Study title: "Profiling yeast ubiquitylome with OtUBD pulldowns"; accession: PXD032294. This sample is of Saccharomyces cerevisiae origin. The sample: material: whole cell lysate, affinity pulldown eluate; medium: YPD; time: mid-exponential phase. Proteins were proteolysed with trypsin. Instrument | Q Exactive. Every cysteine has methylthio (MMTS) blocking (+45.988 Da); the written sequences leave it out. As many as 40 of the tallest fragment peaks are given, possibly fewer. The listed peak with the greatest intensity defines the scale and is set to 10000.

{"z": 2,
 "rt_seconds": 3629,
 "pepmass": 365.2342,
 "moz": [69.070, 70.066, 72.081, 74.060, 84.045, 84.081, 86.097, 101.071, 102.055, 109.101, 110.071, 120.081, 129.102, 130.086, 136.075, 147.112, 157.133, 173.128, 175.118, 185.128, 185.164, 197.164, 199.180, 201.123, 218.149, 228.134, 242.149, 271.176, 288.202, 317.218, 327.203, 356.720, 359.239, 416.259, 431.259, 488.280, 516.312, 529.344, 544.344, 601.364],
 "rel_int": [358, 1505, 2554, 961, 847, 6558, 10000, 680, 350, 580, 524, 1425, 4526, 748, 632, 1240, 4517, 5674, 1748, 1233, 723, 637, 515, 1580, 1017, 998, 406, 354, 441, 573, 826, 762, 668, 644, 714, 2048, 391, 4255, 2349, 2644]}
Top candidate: KAAQALK
Probability: 50%
Close rivals: KAVGGLGK, probability 15%; GKVNALK, probability 5%
The fragments do not clearly separate these candidates.
Precursor neutral mass: 728.454 Da
Identified fragments (top candidate): [(147.112, "y1"), (601.364, "y6"), (271.176, "b3"), (129.102, "y1-18"), (130.086, "y1-17"), (356.720, "p-17^2"), (84.045, "immonium Q-17"), (84.081, "immonium K-17"), (86.097, "immonium L/I"), (101.071, "immonium Q")]